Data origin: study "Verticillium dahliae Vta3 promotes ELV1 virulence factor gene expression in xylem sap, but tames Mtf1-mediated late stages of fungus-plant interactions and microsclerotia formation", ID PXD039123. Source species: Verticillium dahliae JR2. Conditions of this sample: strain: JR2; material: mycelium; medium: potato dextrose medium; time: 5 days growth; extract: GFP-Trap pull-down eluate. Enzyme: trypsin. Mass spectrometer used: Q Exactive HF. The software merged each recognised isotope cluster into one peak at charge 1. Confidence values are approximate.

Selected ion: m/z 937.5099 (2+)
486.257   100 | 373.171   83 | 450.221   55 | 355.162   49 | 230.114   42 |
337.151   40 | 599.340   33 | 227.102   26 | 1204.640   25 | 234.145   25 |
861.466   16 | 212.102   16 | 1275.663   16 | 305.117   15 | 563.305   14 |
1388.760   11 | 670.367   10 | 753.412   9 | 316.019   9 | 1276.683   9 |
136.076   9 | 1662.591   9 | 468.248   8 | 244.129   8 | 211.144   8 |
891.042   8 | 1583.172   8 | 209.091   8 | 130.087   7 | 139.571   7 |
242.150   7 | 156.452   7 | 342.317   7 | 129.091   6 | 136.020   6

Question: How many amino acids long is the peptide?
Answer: Residue count: 17.

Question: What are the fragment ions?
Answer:
234.145,y2+
450.221,y4+
563.305,y5+
861.466,y8+
1204.640,y11+
1275.663,y12+
1388.760,y13+
373.171,b3+
486.257,b4+
599.340,b5+
670.367,b6+
130.087,y1-NH3+
227.102,b2-H2O+
355.162,b3-H2O+
468.248,b4-H2O+
753.412,b7-H2O+
212.102,internal-TQ-H2O
230.114,internal-TQ
242.150,internal-QL

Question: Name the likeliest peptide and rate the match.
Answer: (ac)-TTQLLATELANLISESK, 99%

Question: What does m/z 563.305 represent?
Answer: The m/z 563.305 peak is y5+, meaning the last 5 residues (ISESK), charge 1+.